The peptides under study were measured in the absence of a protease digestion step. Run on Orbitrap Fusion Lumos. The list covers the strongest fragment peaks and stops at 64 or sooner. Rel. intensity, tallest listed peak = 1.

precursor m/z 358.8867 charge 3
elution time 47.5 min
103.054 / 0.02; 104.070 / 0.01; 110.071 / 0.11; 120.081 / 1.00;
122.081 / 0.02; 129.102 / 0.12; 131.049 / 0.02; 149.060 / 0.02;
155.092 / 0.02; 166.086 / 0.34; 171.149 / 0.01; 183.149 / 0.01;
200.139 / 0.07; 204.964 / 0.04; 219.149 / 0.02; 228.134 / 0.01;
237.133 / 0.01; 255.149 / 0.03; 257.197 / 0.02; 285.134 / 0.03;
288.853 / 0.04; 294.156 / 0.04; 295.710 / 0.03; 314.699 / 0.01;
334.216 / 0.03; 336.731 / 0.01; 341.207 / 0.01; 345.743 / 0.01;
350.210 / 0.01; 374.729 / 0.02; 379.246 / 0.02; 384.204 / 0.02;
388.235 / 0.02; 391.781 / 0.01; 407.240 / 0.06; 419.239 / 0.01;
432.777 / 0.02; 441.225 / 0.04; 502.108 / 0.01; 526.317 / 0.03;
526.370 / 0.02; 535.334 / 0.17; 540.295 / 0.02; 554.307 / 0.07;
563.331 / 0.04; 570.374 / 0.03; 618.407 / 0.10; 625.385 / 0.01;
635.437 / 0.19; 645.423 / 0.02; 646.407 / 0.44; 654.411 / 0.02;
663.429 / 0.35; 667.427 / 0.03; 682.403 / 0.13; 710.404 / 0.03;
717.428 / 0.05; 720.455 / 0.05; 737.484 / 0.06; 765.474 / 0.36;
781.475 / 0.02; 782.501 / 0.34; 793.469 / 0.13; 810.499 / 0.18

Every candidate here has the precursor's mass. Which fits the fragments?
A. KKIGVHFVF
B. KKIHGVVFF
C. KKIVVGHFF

KKIGVHFVF, labeled A. The counts of b and y ions that match are 6 for A, 4 for B and 3 for C.

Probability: 95%
Identified fragments: 110.07 imm(H), 120.08 imm(F), 129.10 b2++, 166.09 y1+, 237.13 internal VH, 257.20 b2+, 285.13 internal HF, 294.16 internal GVH, 384.20 internal VHF, 407.24 internal IGVH, 441.23 internal GVHF, 526.37 b5+, 635.44 a6+, 645.42 b6-H2O+, 646.41 b6-NH3+, 663.43 b6+, 782.50 a7+, 793.47 b7-NH3+, 810.50 b7+